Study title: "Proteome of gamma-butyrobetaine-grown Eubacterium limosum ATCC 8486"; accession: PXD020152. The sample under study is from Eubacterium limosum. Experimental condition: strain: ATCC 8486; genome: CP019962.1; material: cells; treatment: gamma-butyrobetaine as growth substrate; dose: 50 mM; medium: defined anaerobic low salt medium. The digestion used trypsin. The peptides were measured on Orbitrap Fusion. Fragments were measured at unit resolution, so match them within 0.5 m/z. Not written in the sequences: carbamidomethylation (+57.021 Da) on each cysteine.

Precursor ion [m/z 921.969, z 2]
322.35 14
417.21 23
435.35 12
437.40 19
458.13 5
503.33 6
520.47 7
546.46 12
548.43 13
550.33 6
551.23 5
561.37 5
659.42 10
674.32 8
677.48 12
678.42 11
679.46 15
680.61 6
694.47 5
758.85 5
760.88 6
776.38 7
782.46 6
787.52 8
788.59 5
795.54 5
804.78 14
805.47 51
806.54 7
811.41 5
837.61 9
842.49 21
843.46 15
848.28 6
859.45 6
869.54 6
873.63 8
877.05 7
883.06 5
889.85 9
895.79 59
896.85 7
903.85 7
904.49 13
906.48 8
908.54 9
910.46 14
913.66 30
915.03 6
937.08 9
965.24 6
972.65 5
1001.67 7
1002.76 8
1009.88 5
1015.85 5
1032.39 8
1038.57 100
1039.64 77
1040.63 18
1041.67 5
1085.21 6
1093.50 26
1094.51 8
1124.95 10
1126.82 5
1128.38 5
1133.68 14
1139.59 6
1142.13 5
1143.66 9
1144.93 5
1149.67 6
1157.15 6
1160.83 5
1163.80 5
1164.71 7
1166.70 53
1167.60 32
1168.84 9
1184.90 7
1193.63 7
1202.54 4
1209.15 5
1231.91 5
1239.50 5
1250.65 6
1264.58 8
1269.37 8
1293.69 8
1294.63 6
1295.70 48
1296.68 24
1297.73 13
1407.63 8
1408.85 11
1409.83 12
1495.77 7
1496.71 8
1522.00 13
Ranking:
* YALSLEQPVYEIDFR: almost certain
Modified residues: none
Molecular formula: C86H127N19O26
Monoisotopic mass: 1841.9200 Da
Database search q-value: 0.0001
Fragment ions:
322.35,y2
437.40,y3
550.33,y4
679.46,y5
842.49,y6
1038.57,y8
1166.70,y9
1295.70,y10
1408.85,y11
1495.77,y12
435.35,b4
548.43,b5
677.48,b6
805.47,b7
1001.67,b9
1164.71,b10
1293.69,b11
1522.00,b13
1149.67,y9-NH3
417.21,b4-H2O
659.42,b6-H2O
787.52,b7-H2O
680.61,y5 M+1
806.54,b7 M+1
1039.64,y8 M+1
1167.60,y9 M+1
1294.63,b11 M+1
1296.68,y10 M+1